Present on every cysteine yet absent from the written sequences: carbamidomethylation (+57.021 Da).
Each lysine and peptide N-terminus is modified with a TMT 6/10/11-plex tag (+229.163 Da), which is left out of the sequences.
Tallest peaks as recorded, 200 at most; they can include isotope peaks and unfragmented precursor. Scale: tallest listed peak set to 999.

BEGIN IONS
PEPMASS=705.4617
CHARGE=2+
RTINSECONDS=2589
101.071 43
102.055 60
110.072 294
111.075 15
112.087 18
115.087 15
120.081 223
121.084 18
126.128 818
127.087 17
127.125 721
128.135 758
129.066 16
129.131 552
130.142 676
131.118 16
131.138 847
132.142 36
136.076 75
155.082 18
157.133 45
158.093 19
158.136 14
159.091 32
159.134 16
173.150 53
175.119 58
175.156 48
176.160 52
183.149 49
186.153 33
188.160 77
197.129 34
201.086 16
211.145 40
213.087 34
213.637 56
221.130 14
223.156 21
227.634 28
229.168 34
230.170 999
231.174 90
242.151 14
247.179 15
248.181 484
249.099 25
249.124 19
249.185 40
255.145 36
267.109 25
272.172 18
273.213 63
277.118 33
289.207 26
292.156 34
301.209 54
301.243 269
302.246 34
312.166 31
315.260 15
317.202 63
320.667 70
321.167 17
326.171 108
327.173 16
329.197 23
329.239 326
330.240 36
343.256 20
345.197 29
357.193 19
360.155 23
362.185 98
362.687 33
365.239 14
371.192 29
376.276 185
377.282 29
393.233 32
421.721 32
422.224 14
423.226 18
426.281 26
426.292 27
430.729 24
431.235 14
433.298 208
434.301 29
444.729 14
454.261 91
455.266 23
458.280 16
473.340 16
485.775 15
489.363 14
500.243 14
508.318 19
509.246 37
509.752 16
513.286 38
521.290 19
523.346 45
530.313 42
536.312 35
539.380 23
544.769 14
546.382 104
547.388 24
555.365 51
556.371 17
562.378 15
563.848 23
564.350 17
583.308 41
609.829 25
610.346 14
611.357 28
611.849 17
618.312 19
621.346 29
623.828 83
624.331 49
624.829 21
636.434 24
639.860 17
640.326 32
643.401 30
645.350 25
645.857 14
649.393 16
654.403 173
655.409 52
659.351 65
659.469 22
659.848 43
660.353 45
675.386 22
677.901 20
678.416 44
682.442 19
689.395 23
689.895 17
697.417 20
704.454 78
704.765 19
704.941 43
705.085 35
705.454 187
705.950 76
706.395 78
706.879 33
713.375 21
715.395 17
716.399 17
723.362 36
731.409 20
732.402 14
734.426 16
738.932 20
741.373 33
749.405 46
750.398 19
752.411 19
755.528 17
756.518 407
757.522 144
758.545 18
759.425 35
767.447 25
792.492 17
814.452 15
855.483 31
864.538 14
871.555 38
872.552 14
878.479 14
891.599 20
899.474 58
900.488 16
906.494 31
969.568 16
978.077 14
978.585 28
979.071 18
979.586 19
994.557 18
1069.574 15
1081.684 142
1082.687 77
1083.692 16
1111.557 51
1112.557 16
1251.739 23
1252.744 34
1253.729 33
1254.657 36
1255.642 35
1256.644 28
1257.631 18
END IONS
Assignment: VPLDPLIGK (prob. 99%)
Monoisotopic mass: 1408.9059 Da
Precursor mass error: +2.1 ppm
Intensity explained: 57%
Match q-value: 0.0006
Protein match: Cytosolic Fe-S cluster assembly factor NUBP1 (NUBP1, P53384)
Taxon: Homo sapiens
Observed mass: 1408.909 Da
Order taken from the database: none
Assignments: 126.128 [reporter]; 127.125 [reporter]; 128.135 [reporter]; 129.131 [reporter]; 130.142 [reporter]; 131.138 [reporter]; 132.142 [reporter iso1]; 230.170 [tag ion]; 231.174 [tag ion iso1]; 301.243 [a1]; 302.246 [a1 iso1]; 326.171 [int. PLD]; 327.173 [int. PLD iso1]; 329.239 [b1]; 330.240 [b1 iso1]; 376.276 [y1]; 377.282 [y1 iso1]; 423.226 [int. PLDP]; 426.292 [b2]; 433.298 [y2]; 434.301 [y2 iso1]; 536.312 [int. PLDPL]; 539.380 [b3]; 546.382 [y3]; 547.388 [y3 iso1]; 649.393 [int. PLDPLI]; 654.403 [b4]; 655.409 [b4 iso1]; 659.469 [y4]; 756.518 [y5]; 757.522 [y5 iso1]; 864.538 [b6]; 1081.684 [y8]; 1082.687 [y8 iso1]; 1083.692 [y8 iso2]
Apparently also in the isolation window: APDFVFYAPR (2+), giving 175.119 [y1]; 272.172 [y2]; 513.286 [b3]; 660.353 [b4]; 752.411 [y6]; 759.425 [b5]; 899.474 [y7]; 906.494 [b6]; 1111.557 [y9]

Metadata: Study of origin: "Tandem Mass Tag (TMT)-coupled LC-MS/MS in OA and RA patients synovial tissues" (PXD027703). The sample was obtained from Homo sapiens. Sample details: run type: fraction series; material: synovial tissue; mixed groups: rheumatoid arthritis pools and osteoarthritis pools; extract: high pH reversed-phase peptide fraction. Proteins were proteolysed with trypsin. Mass spectrometer: Q Exactive. Fragmentation method: HCD.